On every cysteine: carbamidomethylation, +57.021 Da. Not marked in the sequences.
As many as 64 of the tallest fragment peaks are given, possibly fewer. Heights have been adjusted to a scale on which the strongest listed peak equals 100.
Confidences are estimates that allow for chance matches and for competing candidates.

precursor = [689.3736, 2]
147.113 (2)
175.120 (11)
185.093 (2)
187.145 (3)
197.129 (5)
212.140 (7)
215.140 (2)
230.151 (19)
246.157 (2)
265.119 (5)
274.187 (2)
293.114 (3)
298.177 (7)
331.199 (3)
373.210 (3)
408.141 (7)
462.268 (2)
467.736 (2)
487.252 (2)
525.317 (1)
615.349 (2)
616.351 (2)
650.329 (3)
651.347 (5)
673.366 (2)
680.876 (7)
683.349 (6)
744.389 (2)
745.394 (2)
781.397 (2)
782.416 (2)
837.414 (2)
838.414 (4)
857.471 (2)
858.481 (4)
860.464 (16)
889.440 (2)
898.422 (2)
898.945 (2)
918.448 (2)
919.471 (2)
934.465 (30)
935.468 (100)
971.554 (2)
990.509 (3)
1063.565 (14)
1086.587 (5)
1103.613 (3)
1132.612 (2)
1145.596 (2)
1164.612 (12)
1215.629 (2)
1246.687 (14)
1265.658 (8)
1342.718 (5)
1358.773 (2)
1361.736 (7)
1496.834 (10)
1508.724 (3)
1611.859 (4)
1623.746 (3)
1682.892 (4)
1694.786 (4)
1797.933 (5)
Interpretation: ITTKPGETFIDR - 90%
Molecular formula: C61H100N16O20 | Monoisotopic mass: 1376.7300 Da | Mass error: +1.9 ppm | Share of listed intensity explained: 17% | Bond coverage: 5 of 11 | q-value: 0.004 | Protein match: Potassium-transporting ATPase ATP-binding subunit (kdpB1, A0ABY3YXL4) | Position in protein: 203-214 | Species: Streptomyces rimosus | Precursor neutral mass: 1376.733 Da | Residues whose order the peaks leave open: I1-T2, T3-K4, G6-E7, T8-D11
Fragment annotation:
y_8 934.465
y_1 175.120
b_3-H2O 298.177
y_5 651.347
b_2-H2O 197.129
a_2 187.145
y_7 837.414
b_2 215.140
y_8++ 467.736
y_10-H2O 1145.596

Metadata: Origin (species): Streptomyces rimosus subsp. rimosus. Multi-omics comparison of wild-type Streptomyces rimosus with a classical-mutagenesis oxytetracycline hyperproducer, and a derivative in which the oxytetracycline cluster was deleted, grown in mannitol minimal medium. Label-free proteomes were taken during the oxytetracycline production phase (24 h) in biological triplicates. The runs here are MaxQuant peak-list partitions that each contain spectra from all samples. The sample: material: cells. The sample was digested using trypsin. Data acquired on Q Exactive HF. Fragment peaks have been charge-reduced to 1+ wherever their charge could be determined.